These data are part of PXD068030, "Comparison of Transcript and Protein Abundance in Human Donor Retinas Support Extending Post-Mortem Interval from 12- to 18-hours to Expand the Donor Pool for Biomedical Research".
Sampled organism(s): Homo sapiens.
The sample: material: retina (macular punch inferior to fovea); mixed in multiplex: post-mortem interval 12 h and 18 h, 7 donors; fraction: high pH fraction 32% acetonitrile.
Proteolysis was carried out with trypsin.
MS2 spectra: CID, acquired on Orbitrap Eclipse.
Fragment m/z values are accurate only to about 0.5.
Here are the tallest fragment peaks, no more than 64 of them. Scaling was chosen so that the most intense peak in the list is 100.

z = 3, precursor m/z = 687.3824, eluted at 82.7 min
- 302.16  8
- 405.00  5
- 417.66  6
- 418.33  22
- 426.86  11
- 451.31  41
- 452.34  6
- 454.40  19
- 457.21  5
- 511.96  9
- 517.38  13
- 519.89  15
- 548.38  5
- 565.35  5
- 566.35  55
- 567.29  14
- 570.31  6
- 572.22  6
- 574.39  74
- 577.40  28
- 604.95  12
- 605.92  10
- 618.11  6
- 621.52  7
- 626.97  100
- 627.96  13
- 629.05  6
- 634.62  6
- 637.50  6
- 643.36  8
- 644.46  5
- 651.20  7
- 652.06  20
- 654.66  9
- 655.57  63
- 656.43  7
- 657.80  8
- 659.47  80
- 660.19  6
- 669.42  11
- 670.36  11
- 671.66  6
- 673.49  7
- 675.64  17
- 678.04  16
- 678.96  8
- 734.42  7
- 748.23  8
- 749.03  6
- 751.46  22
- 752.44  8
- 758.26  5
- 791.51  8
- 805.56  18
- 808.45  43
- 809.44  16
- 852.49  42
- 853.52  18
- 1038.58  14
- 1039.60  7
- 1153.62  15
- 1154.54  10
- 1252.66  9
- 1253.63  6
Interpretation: [TMTpro]-ISFTVWDVGGQDK[TMTpro]
How sure: 99%
Lower-ranked matches: none found
Modifications: a TMTpro tag on the N-terminus and a TMTpro tag on K13
Theoretical neutral mass: 2059.1235 Da
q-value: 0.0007
Measured neutral mass: 2059.125 Da
Termini: one end was not made by the enzyme
Assignments: {"451.31": "y1", "566.35": "y2", "751.46": "y4", "808.45": "y5", "454.40": "y6++", "511.96": "y7++", "604.95": "y8++", "654.66": "y9++", "418.33": "b1", "852.49": "b5", "426.86": "b5++", "1038.58": "b6", "519.89": "b6++", "1153.62": "b7", "577.40": "b7++", "1252.66": "b8", "626.97": "b8++", "655.57": "b9++", "748.23": "b11++", "805.56": "b12++", "548.38": "y2-H2O", "734.42": "y4-NH3", "791.51": "y5-NH3", "452.34": "y1 iso1", "567.29": "y2 iso1", "752.44": "y4 iso1", "809.44": "y5 iso1", "853.52": "b5 iso1", "1039.60": "b6 iso1", "1154.54": "b7 iso1", "1253.63": "b8 iso1"}